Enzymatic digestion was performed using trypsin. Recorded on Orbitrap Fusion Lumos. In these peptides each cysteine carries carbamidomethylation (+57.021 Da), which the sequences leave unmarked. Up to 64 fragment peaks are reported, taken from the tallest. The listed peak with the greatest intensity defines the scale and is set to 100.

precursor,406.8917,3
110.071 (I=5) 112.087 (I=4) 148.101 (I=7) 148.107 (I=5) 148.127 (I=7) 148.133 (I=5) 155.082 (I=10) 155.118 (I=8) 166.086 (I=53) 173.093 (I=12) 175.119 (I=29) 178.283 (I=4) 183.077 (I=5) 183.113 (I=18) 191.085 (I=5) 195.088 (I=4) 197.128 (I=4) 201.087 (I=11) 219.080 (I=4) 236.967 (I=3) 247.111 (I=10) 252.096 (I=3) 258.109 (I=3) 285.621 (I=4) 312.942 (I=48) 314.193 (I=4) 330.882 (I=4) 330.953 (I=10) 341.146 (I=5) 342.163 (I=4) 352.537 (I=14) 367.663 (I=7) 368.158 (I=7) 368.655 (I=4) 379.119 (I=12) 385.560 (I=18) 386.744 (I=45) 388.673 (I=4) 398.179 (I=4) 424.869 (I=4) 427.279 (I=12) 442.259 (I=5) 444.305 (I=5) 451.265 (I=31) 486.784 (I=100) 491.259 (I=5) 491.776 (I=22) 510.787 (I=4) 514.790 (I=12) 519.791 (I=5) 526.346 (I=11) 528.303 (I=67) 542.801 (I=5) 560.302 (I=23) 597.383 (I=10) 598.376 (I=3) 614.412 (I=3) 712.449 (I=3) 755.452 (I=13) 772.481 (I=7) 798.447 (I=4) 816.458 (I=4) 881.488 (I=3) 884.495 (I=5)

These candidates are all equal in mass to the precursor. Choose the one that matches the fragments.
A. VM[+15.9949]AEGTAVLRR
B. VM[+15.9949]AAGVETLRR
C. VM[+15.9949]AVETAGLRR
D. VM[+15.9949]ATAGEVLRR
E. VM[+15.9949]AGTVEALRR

A, namely VM[+15.9949]AEGTAVLRR. How many b and y ions does each candidate match? 9 for A, 6 for B, 6 for C, 6 for D and 6 for E.

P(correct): 99%
Identified fragments: 486.784 [y9++] | 528.303 [y10-CH4SO++] | 386.744 [y7++] | 451.265 [y8++] | 175.119 [y1] | 560.302 [y10++] | 385.560 [parent-CH4SO+++] | 183.113 [b2-CH4SO] | 755.452 [y7-NH3] | 173.093 [internal-TA] | 427.279 [y3-NH3] | 526.346 [y4-NH3] | 201.087 [internal-AE] | 247.111 [b2] | 597.383 [y5-NH3] | 155.082 [internal-TA-H2O] | 772.481 [y7] | 884.495 [y8-NH3] | 442.259 [y8-H2O++] | 191.085 [internal-M[+15.9949]A-CO] | 444.305 [y3] | 183.077 [internal-AE-H2O] | 314.193 [y2-NH3] | 219.080 [internal-M[+15.9949]A] | 112.087 [imm R-NH3] | 614.412 [y5] | 258.109 [internal-AEG]